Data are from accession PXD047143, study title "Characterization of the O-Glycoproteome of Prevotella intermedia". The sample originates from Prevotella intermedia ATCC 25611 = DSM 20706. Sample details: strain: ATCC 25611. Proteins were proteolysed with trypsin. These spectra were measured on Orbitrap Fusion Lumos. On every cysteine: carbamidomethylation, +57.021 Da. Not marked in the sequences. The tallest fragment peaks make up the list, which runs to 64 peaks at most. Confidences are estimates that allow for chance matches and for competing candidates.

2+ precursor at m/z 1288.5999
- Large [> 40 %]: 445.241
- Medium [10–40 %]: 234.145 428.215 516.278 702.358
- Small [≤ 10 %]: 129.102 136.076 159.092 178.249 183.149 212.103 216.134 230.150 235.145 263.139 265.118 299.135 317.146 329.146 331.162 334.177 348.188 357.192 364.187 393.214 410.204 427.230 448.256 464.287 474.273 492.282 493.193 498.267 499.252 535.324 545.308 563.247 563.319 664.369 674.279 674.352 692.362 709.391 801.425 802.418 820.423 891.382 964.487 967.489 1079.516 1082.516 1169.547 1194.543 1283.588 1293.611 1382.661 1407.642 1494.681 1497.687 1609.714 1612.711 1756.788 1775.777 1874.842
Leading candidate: KTYVAEQFDSNVDDYVWAPNSK
Match confidence: firm, 99%
Modifications: none | Molecular formula: C116H166N28O39 | Explained intensity: 93% | Bonds covered: 19 of 21 | Order not fixed by the main ion series: K1-T2, S21-K22
Peak identities: 445.241: y4, 516.278: y5, 702.358: y6, 428.215: y4-NH3, 234.145: y2, 801.425: y7, 299.135: int PNS, 212.103: int PN, 427.230: y4-H2O, 1082.516: b9, 498.267: y5-H2O, 348.188: y3, 692.362: b6, 820.423: b7, 563.319: b5, 129.102: y1-H2O, 1612.711: b14, 964.487: y8, 492.282: b4, 1194.543: y10, 464.287: a4, 1874.842: b16, 967.489: b8, 265.118: int TY, 159.092: immonium W, 1494.681: y13, 1283.588: b11, 136.076: immonium Y, 1756.788: y15, 1382.661: b12, 329.146: int AEQ, 1079.516: y9, 1609.714: y14, 674.352: b6-H2O, 357.192: int VWA, 364.187: int TYV, 535.324: a5, 331.162: y3-NH3, 263.139: int YV, 1497.687: b13, 499.252: y5-NH3, 1169.547: b10, 216.134: y2-H2O, 493.193: int VDDY, 474.273: b4-H2O, 393.214: b3, 1775.777: b15, 545.308: b5-H2O, 664.369: a6, 334.177: int YVA, 230.150: b2, 235.145: int YV-CO, 1293.611: y11